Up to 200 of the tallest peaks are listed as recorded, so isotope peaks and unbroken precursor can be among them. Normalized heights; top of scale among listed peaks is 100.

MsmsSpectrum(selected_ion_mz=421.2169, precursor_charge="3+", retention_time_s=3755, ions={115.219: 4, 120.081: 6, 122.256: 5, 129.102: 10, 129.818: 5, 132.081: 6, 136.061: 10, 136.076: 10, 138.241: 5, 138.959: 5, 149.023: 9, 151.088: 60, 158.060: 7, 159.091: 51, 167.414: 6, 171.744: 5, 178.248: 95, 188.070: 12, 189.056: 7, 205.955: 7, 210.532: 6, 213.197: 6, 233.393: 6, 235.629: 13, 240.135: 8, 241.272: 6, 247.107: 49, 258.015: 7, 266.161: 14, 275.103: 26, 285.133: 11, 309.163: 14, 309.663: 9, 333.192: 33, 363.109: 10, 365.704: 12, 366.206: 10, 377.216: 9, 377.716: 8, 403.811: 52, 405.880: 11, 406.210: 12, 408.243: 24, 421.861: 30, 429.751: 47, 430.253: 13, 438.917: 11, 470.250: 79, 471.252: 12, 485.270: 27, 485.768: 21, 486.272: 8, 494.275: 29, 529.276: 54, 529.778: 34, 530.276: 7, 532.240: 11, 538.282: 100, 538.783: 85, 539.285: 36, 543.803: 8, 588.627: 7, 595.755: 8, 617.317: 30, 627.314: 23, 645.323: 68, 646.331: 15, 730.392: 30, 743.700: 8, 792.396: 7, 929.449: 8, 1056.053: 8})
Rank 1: (pyro)-QYEKLFHKW - 0.99
PTMs: cyclisation to pyroglutamate on the N-terminus; Precursor error: -0.2 ppm; Matched intensity: 50%; Cleavages seen: 7 of 8; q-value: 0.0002; Order not shown by the fragments: Q1-Y2
Peak assignments: 120.08 -> imm(F); 136.08 -> imm(Y); 159.09 -> imm(W); 235.63 -> y3++; 247.11 -> a2; 266.16 -> int. HK; 275.10 -> b2; 285.13 -> int. FH; 309.16 -> y4++; 309.66 -> y4++ M+1; 333.19 -> y2; 365.70 -> y5++; 366.21 -> y5++ M+1; 429.75 -> y6++; 430.25 -> y6++ M+1; 470.25 -> y3; 471.25 -> y3 M+1; 485.27 -> y7-H2O++; 485.77 -> y7-H2O++ M+1; 486.27 -> y7-H2O++ M+2; 494.28 -> y7++; 529.28 -> b8++; 529.78 -> b8++ M+1; 530.28 -> b8++ M+2; 532.24 -> b4; 617.32 -> y4; 627.31 -> b5-H2O; 645.32 -> b5; 646.33 -> b5 M+1; 792.40 -> b6; 929.45 -> b7

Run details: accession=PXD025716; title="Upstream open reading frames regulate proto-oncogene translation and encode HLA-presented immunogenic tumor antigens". The sample analysed here came from Homo sapiens. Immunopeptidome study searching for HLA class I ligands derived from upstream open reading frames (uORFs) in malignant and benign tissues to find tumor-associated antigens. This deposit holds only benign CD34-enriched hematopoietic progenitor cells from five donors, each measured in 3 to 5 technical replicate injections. Sample details: material: CD34-enriched hematopoietic progenitor cells from mobilized blood; clinical group: benign (no hematological malignancy); extract: HLA class I peptides (W6/32 immunoaffinity); method: nano-LC-MS/MS, Orbitrap Fusion Lumos, CID, positive. The spectra come from peptides that were not subjected to protease digestion. Spectra were acquired by CID fragmentation.